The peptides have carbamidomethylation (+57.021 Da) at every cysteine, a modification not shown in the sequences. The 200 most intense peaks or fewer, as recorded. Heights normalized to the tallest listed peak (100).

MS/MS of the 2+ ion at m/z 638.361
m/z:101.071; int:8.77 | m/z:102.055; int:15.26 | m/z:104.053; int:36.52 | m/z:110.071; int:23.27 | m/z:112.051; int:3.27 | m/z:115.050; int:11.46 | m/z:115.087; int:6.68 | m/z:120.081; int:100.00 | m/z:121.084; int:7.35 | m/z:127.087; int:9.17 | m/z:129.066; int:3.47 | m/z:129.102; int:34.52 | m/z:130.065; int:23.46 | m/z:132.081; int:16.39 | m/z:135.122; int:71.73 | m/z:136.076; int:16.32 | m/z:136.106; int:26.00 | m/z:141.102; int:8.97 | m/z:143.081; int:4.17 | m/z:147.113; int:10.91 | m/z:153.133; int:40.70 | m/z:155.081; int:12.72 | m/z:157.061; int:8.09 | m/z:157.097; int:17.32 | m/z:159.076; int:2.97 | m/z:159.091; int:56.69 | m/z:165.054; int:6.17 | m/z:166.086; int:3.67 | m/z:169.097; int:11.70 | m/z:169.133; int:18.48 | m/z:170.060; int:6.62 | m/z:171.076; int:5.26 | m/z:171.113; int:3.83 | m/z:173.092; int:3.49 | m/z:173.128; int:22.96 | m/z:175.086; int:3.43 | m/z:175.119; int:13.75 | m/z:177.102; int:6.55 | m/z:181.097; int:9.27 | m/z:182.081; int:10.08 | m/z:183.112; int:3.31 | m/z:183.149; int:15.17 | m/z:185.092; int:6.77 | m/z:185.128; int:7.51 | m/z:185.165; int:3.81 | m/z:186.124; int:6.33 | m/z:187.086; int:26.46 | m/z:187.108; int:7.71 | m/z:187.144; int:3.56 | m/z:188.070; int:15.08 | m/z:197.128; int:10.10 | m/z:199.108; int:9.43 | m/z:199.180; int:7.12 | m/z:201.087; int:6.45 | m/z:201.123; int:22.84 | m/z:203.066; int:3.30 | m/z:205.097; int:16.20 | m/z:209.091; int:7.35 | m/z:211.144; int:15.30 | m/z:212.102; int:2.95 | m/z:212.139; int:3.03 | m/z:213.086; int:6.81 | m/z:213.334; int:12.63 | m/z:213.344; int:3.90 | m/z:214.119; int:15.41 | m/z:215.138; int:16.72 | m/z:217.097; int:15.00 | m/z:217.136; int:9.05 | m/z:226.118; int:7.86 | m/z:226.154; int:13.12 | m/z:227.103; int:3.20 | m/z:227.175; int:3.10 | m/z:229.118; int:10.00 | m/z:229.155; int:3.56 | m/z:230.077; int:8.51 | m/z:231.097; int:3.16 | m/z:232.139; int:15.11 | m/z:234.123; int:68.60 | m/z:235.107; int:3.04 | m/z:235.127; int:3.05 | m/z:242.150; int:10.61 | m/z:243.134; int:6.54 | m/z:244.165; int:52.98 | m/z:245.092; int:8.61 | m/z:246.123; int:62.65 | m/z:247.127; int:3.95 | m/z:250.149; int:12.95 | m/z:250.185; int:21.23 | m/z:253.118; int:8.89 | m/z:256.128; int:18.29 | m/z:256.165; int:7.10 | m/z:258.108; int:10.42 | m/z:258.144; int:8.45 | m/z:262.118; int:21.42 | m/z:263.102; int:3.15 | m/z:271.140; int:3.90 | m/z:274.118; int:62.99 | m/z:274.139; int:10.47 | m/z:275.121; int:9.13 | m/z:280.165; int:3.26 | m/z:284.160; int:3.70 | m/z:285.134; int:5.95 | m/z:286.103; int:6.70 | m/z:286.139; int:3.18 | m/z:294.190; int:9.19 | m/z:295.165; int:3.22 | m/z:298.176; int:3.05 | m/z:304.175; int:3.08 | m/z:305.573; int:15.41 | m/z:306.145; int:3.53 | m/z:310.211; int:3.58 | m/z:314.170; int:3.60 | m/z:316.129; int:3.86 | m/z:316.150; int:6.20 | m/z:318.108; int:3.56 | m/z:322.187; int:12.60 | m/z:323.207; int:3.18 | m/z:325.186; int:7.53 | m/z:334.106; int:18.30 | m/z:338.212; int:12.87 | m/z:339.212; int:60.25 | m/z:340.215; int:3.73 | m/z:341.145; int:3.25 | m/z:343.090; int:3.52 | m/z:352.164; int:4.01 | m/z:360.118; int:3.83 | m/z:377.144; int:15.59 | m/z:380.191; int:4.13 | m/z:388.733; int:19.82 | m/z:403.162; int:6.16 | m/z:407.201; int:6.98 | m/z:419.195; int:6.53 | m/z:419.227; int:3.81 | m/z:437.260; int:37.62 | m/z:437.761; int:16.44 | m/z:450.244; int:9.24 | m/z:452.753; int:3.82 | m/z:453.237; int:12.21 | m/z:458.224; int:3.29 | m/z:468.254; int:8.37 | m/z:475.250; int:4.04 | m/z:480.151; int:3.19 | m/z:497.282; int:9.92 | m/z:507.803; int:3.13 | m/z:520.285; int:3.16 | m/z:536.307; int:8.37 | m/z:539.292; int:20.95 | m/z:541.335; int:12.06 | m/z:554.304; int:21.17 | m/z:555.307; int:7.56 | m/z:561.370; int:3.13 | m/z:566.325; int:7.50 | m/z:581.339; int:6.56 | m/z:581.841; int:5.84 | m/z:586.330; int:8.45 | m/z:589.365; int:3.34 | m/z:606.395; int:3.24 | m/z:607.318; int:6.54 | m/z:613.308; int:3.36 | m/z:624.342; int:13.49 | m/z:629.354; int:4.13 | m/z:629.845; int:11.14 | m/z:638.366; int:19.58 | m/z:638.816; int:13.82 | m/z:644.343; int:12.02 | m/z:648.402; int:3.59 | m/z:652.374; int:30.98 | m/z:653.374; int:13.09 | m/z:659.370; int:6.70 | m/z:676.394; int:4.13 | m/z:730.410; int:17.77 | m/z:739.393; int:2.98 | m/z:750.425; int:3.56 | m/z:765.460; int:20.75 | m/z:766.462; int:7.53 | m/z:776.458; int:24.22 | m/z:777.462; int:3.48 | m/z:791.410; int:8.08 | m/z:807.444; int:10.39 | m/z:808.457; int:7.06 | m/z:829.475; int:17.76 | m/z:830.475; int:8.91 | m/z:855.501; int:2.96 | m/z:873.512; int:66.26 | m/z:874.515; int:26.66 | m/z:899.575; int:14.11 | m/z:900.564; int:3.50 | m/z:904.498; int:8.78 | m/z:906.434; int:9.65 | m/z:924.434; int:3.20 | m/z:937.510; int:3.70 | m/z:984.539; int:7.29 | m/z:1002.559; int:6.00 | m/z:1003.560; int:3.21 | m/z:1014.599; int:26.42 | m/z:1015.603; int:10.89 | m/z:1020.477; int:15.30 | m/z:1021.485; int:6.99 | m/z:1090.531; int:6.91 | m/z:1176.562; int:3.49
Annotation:
120.081  imm. F
135.122  y1-H2O
234.123  a2
339.212  y2
159.091  imm. W
153.133  y1
652.374  y5
1014.599  y8
136.106  y1-NH3
262.118  b2
539.292  y4
765.460  y6
377.144  b3
102.055  imm. E
899.575  y7
624.342  b5
653.374  y5 13C
322.187  y2-NH3
629.845  parent-NH3^2
1015.603  y8 13C
450.244  y3-H2O
245.092  b2-NH3
468.254  y3
766.462  y6 13C
121.084  imm. F 13C
808.457  b7
581.339  y9^2
607.318  b5-NH3
581.841  y9^2 13C
629.354  parent-H2O^2
360.118  b3-NH3
340.215  y2 13C
937.510  b8
314.170  LAE internal
507.803  y8^2
235.127  a2 13C
Candidate: NFDK[+6.0201]ILAEWK[+6.0201] (prob. 99%)
Explained intensity: 30% | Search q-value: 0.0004 | Stretches of unproven order: none

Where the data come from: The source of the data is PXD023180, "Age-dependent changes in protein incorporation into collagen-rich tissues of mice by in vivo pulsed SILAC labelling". The sample derives from Mus musculus. Conditions of this sample: treatment: pulsed SILAC heavy lysine diet. Proteins were digested with trypsin. Acquired with HCD fragmentation.